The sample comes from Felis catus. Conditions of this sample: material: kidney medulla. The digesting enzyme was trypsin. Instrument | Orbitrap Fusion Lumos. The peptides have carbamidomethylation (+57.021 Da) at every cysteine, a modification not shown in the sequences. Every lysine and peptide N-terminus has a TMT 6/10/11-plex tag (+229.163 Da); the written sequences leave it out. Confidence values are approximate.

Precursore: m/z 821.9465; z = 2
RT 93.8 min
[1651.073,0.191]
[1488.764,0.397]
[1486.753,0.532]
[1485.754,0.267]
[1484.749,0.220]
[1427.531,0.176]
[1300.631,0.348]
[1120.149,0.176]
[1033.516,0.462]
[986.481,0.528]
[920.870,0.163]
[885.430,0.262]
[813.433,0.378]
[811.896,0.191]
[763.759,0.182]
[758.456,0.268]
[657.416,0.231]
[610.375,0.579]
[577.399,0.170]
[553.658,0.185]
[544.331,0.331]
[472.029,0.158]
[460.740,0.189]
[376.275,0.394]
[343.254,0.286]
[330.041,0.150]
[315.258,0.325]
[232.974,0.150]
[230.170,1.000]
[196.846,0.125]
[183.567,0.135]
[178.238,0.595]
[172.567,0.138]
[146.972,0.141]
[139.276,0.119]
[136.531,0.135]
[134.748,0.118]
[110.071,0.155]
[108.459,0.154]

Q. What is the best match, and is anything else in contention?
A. ISNITCDSFK - 99%

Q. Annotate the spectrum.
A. y1 = 376.275 | y3 = 610.375 | y5 = 885.430 | y6 = 986.481 | y9 = 1300.631 | b1 = 343.254 | b3 = 544.331 | b4 = 657.416 | b5 = 758.456 | b7 = 1033.516 | a1 = 315.258 | parent-NH3++ = 813.433 | tag ion = 230.170

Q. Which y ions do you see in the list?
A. y1, y3, y5, y6 and y9.